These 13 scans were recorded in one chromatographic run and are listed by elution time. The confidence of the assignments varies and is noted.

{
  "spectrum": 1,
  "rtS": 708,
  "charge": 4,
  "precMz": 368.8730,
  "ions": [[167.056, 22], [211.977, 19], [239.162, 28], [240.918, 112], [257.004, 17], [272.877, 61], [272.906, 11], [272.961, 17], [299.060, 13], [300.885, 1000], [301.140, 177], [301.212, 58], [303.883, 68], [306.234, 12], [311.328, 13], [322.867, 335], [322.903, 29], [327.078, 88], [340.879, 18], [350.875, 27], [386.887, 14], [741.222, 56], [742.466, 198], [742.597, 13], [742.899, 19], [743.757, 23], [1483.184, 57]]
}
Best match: none found

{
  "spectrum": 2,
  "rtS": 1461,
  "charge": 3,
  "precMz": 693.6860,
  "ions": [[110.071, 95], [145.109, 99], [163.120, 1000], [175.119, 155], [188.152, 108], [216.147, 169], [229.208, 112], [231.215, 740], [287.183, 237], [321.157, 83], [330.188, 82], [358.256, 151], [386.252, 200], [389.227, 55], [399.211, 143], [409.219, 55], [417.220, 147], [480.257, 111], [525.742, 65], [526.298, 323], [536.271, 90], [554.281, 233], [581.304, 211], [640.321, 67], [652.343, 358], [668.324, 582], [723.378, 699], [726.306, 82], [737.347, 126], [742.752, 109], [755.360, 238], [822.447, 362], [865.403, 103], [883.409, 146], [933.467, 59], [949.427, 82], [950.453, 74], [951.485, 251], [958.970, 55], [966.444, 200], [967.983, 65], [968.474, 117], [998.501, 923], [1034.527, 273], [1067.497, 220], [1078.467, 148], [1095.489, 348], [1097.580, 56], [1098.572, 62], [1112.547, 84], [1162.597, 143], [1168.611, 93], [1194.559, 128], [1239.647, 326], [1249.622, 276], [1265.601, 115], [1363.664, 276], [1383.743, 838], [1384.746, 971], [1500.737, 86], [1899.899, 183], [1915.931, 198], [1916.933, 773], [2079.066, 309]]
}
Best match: none found

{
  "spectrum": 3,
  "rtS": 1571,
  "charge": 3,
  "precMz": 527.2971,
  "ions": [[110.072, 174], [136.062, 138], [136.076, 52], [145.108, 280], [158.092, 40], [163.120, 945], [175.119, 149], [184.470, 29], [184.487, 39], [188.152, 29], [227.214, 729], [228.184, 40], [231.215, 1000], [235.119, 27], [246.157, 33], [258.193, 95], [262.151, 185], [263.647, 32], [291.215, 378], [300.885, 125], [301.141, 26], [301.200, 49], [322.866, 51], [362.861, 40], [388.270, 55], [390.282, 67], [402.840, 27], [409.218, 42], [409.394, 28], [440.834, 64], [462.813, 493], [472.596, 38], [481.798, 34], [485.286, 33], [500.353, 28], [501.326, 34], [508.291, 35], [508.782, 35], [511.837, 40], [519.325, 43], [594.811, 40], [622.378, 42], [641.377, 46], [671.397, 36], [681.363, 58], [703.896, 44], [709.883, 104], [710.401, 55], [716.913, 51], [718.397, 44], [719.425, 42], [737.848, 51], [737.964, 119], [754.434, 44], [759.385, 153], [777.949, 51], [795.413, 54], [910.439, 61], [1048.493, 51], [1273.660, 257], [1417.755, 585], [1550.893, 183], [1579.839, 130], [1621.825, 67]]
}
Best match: no confident match

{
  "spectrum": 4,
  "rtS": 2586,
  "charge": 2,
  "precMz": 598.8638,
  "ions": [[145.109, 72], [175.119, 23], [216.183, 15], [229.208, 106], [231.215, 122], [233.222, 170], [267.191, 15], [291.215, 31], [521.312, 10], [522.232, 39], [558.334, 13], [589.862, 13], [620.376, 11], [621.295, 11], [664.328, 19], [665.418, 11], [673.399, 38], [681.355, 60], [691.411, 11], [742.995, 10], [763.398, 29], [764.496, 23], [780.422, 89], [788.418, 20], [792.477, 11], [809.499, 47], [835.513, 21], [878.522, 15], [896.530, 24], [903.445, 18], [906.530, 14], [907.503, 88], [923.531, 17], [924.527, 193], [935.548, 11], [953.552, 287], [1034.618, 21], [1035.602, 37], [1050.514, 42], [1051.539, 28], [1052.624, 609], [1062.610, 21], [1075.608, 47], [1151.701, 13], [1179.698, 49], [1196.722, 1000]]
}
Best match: unassigned

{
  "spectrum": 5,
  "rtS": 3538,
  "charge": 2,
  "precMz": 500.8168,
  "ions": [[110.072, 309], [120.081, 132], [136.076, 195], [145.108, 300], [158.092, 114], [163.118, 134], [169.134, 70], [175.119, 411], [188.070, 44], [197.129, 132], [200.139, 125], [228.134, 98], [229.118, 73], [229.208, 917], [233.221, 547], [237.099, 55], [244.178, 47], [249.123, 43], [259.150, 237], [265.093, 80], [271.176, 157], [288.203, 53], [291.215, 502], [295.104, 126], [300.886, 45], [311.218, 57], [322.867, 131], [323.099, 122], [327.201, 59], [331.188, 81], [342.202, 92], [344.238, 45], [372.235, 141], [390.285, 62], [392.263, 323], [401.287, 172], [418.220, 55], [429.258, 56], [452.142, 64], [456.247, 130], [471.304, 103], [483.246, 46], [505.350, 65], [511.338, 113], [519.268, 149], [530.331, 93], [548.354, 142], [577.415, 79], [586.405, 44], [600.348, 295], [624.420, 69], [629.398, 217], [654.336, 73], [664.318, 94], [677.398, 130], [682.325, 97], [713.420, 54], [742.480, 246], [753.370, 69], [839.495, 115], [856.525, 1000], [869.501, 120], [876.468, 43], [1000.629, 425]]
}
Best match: (itraq4)-LGVADILR (0.45); else anything else (0.55)
Peak labels: {"175.119": "y1", "288.203": "y2", "401.287": "y3", "600.348": "b5", "158.092": "y1-NH3", "271.176": "y2-NH3", "1000.629": "precursor", "145.108": "whole tag"}

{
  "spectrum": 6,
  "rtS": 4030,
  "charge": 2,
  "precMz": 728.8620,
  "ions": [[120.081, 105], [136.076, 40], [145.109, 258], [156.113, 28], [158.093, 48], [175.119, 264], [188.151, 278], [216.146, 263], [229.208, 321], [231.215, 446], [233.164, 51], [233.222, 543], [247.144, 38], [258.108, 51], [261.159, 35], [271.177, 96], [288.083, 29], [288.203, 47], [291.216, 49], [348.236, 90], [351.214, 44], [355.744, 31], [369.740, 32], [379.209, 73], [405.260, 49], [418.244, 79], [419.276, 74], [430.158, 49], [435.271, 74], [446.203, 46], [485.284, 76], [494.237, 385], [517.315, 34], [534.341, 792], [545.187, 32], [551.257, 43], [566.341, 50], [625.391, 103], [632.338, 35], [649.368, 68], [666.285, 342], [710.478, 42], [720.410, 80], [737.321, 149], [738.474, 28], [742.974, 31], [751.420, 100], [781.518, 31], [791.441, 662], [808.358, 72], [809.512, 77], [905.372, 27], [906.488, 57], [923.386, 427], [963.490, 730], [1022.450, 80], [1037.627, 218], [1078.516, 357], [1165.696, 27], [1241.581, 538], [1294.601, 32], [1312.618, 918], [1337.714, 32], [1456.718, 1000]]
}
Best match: no peptide assigned

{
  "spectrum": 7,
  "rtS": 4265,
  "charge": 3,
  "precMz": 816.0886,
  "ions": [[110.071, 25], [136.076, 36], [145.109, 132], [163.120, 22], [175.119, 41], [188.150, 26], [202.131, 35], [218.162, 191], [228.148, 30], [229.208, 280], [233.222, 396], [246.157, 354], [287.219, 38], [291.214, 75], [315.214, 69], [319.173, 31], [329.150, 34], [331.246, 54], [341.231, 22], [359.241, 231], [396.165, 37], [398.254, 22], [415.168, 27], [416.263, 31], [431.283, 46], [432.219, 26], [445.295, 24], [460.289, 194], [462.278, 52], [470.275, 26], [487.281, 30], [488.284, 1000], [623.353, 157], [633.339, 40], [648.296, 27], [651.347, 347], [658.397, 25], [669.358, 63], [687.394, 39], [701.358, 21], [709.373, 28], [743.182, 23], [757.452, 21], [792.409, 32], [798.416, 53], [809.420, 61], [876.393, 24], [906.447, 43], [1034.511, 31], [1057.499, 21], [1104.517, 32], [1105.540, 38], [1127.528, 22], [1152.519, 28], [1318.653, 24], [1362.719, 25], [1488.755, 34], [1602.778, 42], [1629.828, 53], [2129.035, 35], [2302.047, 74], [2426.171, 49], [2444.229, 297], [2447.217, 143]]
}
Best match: none found

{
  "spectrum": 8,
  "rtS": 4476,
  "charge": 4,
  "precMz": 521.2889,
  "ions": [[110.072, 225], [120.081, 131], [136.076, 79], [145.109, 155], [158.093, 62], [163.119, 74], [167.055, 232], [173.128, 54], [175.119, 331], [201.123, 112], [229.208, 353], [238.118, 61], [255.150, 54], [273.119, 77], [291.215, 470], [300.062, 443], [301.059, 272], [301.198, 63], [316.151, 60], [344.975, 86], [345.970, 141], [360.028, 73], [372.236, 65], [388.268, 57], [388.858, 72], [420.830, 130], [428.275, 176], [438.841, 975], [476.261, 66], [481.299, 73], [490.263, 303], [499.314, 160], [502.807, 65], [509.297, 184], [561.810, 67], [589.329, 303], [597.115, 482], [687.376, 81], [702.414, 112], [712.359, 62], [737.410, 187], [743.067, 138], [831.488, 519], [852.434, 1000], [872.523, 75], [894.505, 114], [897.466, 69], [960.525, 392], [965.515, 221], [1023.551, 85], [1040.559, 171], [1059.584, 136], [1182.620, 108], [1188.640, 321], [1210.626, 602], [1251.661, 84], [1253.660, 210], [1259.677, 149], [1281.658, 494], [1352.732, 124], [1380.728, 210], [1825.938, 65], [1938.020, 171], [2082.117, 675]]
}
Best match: not identified

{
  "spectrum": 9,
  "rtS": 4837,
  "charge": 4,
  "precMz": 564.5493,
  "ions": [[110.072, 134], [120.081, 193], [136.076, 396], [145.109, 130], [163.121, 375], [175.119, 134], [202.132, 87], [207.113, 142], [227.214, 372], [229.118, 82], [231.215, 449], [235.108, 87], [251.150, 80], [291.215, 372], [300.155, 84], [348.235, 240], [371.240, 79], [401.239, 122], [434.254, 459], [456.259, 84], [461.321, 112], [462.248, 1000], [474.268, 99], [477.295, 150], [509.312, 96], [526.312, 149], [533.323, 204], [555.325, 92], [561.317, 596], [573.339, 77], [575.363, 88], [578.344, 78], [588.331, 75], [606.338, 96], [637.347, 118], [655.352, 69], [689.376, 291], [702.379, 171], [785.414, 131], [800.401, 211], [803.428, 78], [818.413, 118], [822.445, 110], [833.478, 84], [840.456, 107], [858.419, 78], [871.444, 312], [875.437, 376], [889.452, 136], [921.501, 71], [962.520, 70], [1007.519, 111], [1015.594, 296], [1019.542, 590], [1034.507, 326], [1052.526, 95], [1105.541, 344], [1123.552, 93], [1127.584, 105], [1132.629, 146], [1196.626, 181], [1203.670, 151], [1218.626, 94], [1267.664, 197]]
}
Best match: unknown

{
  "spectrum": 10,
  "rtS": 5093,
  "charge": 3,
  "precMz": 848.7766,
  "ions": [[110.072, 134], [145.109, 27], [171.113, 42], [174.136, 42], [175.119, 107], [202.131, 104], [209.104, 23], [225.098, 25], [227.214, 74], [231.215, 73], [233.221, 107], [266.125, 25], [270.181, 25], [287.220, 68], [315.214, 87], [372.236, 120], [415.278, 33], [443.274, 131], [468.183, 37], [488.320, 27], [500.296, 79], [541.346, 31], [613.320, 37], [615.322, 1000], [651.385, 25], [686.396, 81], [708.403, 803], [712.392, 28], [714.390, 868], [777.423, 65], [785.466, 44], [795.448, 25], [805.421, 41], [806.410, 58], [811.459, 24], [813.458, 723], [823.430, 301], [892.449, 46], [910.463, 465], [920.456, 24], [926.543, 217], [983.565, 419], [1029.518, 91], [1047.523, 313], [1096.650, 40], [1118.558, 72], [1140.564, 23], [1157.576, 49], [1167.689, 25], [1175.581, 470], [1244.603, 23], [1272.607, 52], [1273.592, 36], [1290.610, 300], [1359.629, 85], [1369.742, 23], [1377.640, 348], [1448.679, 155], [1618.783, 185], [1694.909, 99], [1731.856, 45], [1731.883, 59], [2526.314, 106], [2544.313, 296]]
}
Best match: none found

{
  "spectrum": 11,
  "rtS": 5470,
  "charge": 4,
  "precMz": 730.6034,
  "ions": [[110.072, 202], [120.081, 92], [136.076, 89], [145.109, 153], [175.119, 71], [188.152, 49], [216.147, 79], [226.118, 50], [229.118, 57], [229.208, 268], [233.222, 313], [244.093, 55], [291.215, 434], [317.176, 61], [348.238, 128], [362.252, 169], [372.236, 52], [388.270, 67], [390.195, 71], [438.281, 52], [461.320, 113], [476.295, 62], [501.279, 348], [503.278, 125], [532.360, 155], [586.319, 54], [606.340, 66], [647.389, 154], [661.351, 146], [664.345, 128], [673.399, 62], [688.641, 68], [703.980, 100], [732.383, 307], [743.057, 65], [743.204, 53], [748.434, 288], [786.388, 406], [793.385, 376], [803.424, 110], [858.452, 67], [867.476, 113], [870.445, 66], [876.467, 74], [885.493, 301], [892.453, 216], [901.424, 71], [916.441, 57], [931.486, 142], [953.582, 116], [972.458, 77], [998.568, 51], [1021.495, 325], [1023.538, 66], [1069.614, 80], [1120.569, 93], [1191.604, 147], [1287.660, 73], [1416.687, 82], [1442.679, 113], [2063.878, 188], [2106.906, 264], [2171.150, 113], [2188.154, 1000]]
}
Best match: unassigned
Part of the spectrum fits: (itraq4)-AVGEYEVEVALHTDAVAK(itraq4), 3+, precursor 730.40. Ions: y1 291.215, y2 362.252, b3 372.236, y3 461.320, b4 501.279, y4 532.360, y5 647.389, b5 664.345, y6 748.434, b6 793.385, y7 885.493, b7 892.453, y8 998.568, b8 1021.495, y9 1069.614, b9 1120.569, b10 1191.604

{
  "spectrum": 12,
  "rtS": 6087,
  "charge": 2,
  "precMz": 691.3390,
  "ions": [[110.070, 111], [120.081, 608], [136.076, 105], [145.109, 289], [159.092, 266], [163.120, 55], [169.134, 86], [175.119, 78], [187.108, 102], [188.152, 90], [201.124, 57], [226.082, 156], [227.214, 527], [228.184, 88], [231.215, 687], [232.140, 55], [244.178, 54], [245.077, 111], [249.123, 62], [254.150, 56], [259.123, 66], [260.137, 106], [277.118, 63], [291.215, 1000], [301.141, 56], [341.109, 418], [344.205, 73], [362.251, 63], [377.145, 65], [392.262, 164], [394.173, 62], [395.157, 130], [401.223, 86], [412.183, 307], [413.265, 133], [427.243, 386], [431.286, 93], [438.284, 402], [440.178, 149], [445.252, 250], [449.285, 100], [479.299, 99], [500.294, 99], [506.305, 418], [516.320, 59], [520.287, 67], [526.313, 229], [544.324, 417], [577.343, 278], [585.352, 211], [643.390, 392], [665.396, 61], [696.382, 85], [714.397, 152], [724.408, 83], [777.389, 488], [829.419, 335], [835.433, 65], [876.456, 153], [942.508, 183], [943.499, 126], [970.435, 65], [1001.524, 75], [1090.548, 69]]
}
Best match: no peptide assigned

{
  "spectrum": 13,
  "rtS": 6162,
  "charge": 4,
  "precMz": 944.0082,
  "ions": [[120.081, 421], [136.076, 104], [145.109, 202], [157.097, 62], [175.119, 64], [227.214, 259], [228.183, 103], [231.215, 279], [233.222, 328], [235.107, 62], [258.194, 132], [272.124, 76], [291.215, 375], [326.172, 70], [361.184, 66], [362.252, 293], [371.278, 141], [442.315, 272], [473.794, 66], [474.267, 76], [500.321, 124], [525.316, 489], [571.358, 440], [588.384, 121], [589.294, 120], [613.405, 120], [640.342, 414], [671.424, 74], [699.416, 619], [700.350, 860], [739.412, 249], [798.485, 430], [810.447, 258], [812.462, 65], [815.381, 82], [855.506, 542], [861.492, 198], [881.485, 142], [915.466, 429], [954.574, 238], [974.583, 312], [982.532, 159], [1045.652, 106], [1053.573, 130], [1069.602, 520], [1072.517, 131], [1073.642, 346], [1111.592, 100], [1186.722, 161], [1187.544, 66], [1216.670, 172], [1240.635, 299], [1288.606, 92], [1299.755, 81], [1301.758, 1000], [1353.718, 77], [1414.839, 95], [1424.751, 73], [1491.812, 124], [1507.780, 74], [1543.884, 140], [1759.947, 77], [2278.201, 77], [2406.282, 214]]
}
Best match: no peptide assigned
Part of the spectrum fits: (itraq4)-LLAEQVGVDFFPSDTNQK(itraq4)PVEIATAAVDYAK(itraq4), 4+, precursor 943.00. Ions: y1 291.215, y2 362.252, b2 371.278, b3 442.315, y3 525.316, b4 571.358, y4 640.342, b5 699.416, y5 739.412, b6 798.485, y6 810.447, b7 855.506, y7 881.485, b8 954.574, y8 982.532, y9 1053.573, b9 1069.602, b10 1216.670, y13 1491.812, b18 2278.201, y20 2406.282

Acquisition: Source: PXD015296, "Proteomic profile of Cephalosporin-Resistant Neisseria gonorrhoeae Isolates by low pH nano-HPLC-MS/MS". Source species: Neisseria gonorrhoeae. Recorded for this sample: material: cells; medium: GC agar; time: 20 h growth; extract: whole-cell lysate, tryptic peptides; itraq channels: reference strain ATCC 49226 (114) and three cephalosporin-resistant clinical isolates (115, 116, 117). Proteins were proteolysed with trypsin. These spectra were measured on Q Exactive.